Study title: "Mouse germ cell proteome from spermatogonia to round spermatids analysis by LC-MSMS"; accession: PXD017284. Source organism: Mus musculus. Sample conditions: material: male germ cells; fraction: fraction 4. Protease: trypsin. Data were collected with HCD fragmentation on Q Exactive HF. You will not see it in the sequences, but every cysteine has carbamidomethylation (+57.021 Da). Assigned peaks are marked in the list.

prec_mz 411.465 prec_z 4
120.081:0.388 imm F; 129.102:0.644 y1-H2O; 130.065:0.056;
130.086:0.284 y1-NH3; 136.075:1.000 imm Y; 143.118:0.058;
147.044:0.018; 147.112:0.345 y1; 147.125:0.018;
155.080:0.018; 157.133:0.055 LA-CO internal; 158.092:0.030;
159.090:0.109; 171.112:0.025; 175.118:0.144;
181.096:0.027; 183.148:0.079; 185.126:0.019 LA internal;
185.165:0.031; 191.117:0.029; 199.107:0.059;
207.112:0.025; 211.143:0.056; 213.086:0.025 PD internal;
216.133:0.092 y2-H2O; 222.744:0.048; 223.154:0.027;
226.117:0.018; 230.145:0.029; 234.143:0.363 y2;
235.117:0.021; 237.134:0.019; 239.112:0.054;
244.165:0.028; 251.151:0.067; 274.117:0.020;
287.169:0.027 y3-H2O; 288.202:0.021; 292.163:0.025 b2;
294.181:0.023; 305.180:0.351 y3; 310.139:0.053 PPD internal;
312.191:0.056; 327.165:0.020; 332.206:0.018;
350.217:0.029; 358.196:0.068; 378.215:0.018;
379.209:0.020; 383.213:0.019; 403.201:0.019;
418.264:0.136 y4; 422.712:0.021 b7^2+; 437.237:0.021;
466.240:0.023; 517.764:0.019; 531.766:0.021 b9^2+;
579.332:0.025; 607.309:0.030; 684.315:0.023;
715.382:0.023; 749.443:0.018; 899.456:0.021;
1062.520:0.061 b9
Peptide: YKDKPPDFAYLASK
Confidence: 0.99
PTMs: none; Explained intensity: 71%; Protein match: RNA N(6)-adenosine-methyltransferase METTL16 (Mettl16, Q9CQG2); Residues: 13-26; Measured neutral mass: 1641.831 Da